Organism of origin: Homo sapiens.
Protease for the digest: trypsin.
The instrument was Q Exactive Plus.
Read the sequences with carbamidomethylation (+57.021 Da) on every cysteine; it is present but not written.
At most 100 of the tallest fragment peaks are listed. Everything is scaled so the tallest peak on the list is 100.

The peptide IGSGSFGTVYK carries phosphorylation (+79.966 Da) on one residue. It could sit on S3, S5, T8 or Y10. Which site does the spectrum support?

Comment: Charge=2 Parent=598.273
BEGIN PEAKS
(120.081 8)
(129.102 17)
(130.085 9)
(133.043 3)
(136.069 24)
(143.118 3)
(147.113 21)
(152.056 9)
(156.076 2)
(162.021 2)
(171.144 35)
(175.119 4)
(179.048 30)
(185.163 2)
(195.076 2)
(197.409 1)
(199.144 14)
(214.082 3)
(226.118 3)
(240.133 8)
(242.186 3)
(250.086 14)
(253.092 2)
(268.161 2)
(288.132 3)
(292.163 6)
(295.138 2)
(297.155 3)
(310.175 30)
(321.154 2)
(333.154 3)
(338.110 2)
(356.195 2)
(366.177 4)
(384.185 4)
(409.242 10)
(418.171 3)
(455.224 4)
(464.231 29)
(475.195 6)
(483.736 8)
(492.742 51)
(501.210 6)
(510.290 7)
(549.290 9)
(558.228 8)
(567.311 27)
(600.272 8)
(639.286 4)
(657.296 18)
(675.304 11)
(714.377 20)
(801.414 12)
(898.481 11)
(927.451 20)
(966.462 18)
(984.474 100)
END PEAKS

The fragment evidence, b3 at 338.110 and y7 at 801.414, agrees with S3 but not with S5. Fits S3, not T8: y5 at 567.311, y6 at 714.377 and y7 at 801.414. Evidence: y2 at 310.175, y5 at 567.311 and y6 at 714.377. Fits S3. Does not fit Y10. Site = S3; peptide = IGS[Phospho]GSFGTVYK.

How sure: 99%
Peak labels: imm F = 120.081 | y1-H2O = 129.102 | y1-NH3 = 130.085 | a2 = 143.118 | y1 = 147.113 | b3-H3PO4 = 240.133 | y2-H2O = 292.163 | b4-H3PO4 = 297.155 | y2 = 310.175 | b3 = 338.110 | b5-H3PO4 = 384.185 | y3 = 409.242 | y9-H3PO4++ = 464.231 | y10-H3PO4++ = 492.742 | y4 = 510.290 | y5 = 567.311 | y6 = 714.377 | y7 = 801.414 | y9-H3PO4 = 927.451 | y10-H3PO4 = 984.474